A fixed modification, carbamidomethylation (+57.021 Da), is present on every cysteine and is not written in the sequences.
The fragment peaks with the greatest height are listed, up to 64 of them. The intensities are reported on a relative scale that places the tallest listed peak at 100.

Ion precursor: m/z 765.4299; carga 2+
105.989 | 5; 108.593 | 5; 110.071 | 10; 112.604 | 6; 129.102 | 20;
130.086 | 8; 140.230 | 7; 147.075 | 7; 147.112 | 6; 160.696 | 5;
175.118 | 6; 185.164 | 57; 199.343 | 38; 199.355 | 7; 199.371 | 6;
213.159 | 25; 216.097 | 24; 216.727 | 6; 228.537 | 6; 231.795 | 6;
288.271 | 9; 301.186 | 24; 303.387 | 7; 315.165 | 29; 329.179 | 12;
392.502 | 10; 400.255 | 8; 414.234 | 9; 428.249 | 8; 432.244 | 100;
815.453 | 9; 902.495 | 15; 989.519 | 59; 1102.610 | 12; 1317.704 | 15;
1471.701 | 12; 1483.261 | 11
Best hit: VISGAISSGVNIPTSK 0.90
Mods: none; Theoretical neutral mass: 1528.8461 Da; Cleavages seen: 7 of 15; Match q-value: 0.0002; Observed mass: 1528.845 Da; Stretches of unproven order: V1-I2, S3-A5, G9-I12, P13-S15
Fragment matches: 129.102 -> y1-18, 130.086 -> y1-17, 147.112 -> y1, 185.164 -> a2, 213.159 -> b2, 216.097 -> int(SGA), 329.179 -> int(ISGA), 400.255 -> a5, 414.234 -> y4-18, 428.249 -> b5, 432.244 -> y4, 815.453 -> y8, 902.495 -> y9, 989.519 -> y10, 1102.610 -> y11, 1317.704 -> y14

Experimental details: The sample was taken from Schistosoma mansoni. The sample: material: esophageal fragment of adult worm; time: adult, 45 days after mouse infection. Protease used: trypsin. Measured on Q Exactive HF.